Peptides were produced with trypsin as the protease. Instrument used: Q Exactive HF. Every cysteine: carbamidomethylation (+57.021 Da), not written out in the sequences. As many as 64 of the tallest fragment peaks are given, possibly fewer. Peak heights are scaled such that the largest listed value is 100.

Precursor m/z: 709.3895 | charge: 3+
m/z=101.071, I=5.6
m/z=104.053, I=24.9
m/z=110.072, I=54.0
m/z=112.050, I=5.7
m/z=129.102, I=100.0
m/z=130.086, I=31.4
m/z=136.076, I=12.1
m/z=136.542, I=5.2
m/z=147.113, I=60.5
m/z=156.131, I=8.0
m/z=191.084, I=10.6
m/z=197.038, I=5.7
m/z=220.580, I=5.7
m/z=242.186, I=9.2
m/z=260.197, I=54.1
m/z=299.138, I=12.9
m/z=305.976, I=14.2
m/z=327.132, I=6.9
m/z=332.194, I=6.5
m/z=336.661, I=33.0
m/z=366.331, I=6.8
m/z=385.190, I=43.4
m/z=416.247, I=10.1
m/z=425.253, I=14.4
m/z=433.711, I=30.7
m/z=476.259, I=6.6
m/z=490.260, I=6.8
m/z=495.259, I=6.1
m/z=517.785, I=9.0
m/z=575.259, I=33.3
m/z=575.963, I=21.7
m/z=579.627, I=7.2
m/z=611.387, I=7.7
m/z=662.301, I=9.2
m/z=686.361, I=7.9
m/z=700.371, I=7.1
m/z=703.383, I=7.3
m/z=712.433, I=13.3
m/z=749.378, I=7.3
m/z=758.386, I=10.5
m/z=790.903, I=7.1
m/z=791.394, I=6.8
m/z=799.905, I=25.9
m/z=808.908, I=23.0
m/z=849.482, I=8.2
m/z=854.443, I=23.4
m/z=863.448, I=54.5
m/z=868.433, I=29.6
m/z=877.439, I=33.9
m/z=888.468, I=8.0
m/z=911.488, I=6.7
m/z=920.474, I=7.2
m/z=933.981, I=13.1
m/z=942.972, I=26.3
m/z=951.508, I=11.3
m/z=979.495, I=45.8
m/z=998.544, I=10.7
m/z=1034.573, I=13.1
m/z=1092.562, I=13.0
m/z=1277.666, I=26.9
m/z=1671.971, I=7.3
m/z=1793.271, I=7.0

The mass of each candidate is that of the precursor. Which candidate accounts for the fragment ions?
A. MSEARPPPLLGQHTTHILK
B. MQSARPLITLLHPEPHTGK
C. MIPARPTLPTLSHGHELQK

A.

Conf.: confident, 99%
Identified fragments: 101.071 (Q immonium); 104.053 (M immonium); 110.072 (H immonium); 129.102 (y1-H2O); 130.086 (y1-NH3); 147.113 (y1); 191.084 (a2); 242.186 (y2-H2O); 260.197 (y2); 336.661 (b6++); 385.190 (b7++); 416.247 (y7-H2O++); 425.253 (y7++); 433.711 (b8++); 490.260 (b9++); 517.785 (y9++); 575.259 (b5); 611.387 (y5); 703.383 (p-H2O+++); 712.433 (y6); 749.378 (b14-H2O++); 758.386 (b14++); 799.905 (b15-H2O++); 808.908 (b15++); 849.482 (y7); 868.433 (b16-H2O++); 877.439 (b16++); 933.981 (b17++); 951.508 (a9); 979.495 (b9); 1034.573 (y9); 1277.666 (b12)